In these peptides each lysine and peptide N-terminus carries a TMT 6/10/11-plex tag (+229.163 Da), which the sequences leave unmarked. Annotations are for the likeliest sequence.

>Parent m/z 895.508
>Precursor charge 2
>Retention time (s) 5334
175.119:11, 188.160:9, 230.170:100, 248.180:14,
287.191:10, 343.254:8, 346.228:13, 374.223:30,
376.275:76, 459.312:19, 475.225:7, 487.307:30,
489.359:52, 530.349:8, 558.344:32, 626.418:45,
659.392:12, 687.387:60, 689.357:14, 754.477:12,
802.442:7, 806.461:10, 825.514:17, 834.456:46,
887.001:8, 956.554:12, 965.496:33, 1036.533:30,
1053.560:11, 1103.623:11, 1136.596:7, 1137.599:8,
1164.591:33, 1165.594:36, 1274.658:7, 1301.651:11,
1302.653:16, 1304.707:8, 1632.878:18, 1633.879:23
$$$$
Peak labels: 376.275 y1+ +K | 489.359 y2+ +L | 626.418 y3+ +H | 754.477 y4+ +Q | 825.514 y5+ +A | 956.554 y6+ +M | 1103.623 y7+ +F | 287.191 b1+ +G | 374.223 b2+ +S | 487.307 b3+ +L | 558.344 b4+ +A | 687.387 b5+ +E | 834.456 b6+ +F | 965.496 b7+ +M | 1036.533 b8+ +A | 1164.591 b9+ +Q | 1301.651 b10+ +H | 346.228 a2+ | 459.312 a3+ | 530.349 a4+ | 659.392 a5+ | 806.461 a6+ | 1136.596 a9+ | 230.170 cleaved tag | 1137.599 a9+ 13C | 1165.594 b9+ 13C | 1302.653 b10+ 13C
Assignment: GSLAEFMAQHLK, probability 99%
Modified residues: only the fixed ones
Monoisotopic mass: 1788.9962 Da
Matched intensity: 84%
Bond coverage: 11 of 11
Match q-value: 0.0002
Order not fixed by the main ion series: none

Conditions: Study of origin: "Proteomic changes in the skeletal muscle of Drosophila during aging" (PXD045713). The specimen is from Drosophila melanogaster. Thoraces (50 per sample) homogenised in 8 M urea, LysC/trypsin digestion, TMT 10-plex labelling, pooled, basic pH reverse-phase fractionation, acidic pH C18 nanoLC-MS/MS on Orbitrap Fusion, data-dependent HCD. Recorded for this sample: run type: fraction series; strain: w1118; material: thorax (skeletal muscle), male; mixed conditions: age 1 week and 8 weeks; fraction: 11. Proteins were proteolysed with trypsin. Mass spectrometer: Orbitrap Fusion. Fragmentation method: HCD.